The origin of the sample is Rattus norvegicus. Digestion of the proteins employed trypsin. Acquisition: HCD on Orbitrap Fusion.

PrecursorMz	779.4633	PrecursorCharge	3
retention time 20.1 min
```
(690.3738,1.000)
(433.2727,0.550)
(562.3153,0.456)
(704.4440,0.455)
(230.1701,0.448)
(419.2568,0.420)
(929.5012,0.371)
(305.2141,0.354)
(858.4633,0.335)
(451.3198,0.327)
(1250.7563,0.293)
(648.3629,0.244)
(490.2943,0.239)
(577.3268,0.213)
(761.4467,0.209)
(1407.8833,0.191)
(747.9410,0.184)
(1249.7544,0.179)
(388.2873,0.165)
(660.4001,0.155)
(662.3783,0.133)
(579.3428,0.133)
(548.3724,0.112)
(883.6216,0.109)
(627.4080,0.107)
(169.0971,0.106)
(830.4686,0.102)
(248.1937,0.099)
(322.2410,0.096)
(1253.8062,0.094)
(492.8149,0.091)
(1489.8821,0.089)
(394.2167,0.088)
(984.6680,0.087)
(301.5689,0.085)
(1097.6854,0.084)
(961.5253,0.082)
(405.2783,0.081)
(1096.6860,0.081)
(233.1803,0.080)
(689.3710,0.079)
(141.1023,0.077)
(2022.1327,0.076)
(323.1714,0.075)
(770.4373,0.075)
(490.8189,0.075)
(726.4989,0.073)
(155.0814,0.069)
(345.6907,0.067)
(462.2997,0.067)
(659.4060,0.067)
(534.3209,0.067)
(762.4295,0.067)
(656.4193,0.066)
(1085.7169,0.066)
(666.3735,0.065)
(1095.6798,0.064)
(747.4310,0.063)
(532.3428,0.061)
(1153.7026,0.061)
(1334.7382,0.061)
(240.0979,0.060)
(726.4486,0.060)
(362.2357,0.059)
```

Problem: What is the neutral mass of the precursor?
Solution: 2335.368 Da, where the mass equals 3 times (m/z − 1.00728).

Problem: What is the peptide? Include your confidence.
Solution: [TMTpro]-QEQPAAPGPATTK[TMTpro]K[TMTpro] (99%)

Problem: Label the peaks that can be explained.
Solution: 451.32 y1, 883.62 y2, 984.67 y3, 1085.72 y4, 1253.81 y6, 627.41 y6++, 1407.88 y8, 704.44 y8++, 433.27 b1, 562.32 b2, 690.37 b3, 858.46 b5, 929.50 b6, 405.28 a1, 534.32 a2, 662.38 a3, 830.47 a5, 141.10 PA-CO internal, 155.08 PG internal, 169.10 PA internal, 323.17 APGP internal, 305.21 intact tag

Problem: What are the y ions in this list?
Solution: y1, y2, y3, y4, y6 and y8.

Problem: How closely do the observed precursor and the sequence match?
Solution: Calc. m/z 779.4633, error 0.0 ppm.

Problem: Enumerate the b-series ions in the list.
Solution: b1, b2, b3, b5 and b6.